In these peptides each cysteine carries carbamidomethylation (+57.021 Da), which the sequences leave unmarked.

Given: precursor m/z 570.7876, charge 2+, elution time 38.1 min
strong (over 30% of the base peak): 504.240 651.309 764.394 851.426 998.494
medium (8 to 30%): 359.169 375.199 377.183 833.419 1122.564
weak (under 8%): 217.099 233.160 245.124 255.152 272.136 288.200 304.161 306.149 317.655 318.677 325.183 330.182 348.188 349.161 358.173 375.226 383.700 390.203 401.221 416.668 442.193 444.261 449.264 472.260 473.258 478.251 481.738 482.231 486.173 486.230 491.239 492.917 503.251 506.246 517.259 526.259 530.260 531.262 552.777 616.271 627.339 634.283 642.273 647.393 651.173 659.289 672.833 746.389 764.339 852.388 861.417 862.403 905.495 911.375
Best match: AAFSIFEAER [confident]
Mods: none
Formula: C52H77N13O16
Mass error: -0.4 ppm
Explained intensity: 81%
Cleavages seen: 7 of 9
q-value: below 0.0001
Source protein: Tetratricopeptide repeat family protein (CCNA_01479, A0A0H3C7F9)
Protein positions: 392-401
Taxon: Caulobacter vibrioides
Order not shown by the fragments: E9-R10
Matched peaks: y5 at 651.309, y7 at 851.426, y6 at 764.394, y8 at 998.494, y4 at 504.240, b4-H2O at 359.169, b4 at 377.183, y3 at 375.199, y7-H2O at 833.419, y8-NH3++ at 491.239, y2 at 304.161, y5-NH3 at 634.283, int. IFE at 390.203, b5-H2O at 472.260, y3-NH3 at 358.173, y6-H2O at 746.389, y4-H2O at 486.230, y9-H2O++ at 526.259, b3-H2O at 272.136

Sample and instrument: Organism of origin: Caulobacter vibrioides NA1000. Sample conditions: strain: NA1000; material: whole cells. The protease here was trypsin. Measured on timsTOF Pro.